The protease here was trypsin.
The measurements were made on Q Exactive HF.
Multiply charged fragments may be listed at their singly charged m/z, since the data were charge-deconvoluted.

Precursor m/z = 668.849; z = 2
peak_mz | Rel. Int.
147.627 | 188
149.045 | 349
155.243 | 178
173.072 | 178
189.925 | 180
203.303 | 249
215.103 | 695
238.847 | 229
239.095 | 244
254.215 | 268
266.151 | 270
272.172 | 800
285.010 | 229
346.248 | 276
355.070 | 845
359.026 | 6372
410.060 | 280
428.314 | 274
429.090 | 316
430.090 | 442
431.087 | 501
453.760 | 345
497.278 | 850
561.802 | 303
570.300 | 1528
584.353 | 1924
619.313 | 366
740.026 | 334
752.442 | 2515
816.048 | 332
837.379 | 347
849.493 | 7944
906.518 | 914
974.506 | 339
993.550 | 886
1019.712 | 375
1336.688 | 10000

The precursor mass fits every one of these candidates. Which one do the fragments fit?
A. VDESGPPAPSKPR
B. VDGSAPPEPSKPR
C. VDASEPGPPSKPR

Candidate A. Looking at matched b and y ions, we get 11 for A, 5 for B and 5 for C.

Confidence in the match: confident
Annotated peaks:
- b(2), 215.103
- int(PPA), 266.151
- y(2), 272.172
- y(9)^2+, 453.760
- y(10)^2+, 497.278
- y(11)^2+, 561.802
- y(5), 584.353
- y(12)^2+, 619.313
- y(7), 752.442
- y(8), 849.493
- y(9), 906.518
- y(10), 993.550
- p, 1336.688